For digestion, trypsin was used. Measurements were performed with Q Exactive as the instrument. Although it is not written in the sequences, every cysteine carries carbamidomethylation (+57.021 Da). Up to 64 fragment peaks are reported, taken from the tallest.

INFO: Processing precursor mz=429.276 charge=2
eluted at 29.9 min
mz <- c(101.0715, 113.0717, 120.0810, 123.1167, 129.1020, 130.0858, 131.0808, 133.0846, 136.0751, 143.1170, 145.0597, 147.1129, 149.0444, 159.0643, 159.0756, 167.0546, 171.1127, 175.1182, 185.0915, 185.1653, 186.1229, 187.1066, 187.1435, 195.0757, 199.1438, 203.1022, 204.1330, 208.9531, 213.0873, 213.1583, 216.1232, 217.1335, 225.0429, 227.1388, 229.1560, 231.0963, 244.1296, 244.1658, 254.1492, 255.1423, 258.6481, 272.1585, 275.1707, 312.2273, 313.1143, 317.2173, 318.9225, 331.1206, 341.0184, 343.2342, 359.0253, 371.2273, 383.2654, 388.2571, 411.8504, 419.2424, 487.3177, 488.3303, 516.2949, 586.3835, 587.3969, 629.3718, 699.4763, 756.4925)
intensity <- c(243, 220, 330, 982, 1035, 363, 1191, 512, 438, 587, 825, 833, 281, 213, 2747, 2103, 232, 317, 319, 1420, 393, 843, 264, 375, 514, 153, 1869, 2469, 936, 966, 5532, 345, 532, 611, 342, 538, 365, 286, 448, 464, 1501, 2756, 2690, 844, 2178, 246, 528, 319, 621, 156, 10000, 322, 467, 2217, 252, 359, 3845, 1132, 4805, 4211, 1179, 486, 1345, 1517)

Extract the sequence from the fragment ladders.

For precursor m/z 429.276 and charge 2+: neutral mass 856.537 Da.

The y-ion series, read from the C-terminus, with a start of 19.018 (water plus a proton):
y1 147.1129: +128.0951 = K
y2 204.1330: +57.0201 = G
y3 275.1707: +71.0377 = A
y4 388.2571: +113.0864 = L/I
y5 487.3177: +99.0606 = V
y6 586.3835: +99.0658 = V
y7 699.4763: +113.0928 = L/I
y8 756.4925: +57.0162 = G
Mass difference, last y ion to MH+: 101.05 = T

b-ion series, N-terminus onward, starting at 1.007 (a proton):
b2 159.0756: +158.0683 = a mass that would fit A + S, or G + T
b3 272.1585: +113.0829 = L/I
b4 371.2273: +99.0688 = V

This spectrum was matched to TGLVVLAGK, which has a computed mass of 856.538 Da. Caveat: nothing in these steps tells L from I.

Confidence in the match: confident, 99%
Fragment matches:
y6 586.3835
y5 487.3177
b3 272.1585
b2 159.0756
y3 275.1707
y4 388.2571
y2 204.1330
y8 756.4925
y7 699.4763
a2 131.0808
y1-18 129.1020
internal-LVV 312.2273
y2-17 187.1066
y1 147.1129
internal-VVLA 383.2654
b3-18 254.1492
y2-18 186.1229
y1-17 130.0858
b4 371.2273
y5(2+) 244.1658
a4 343.2342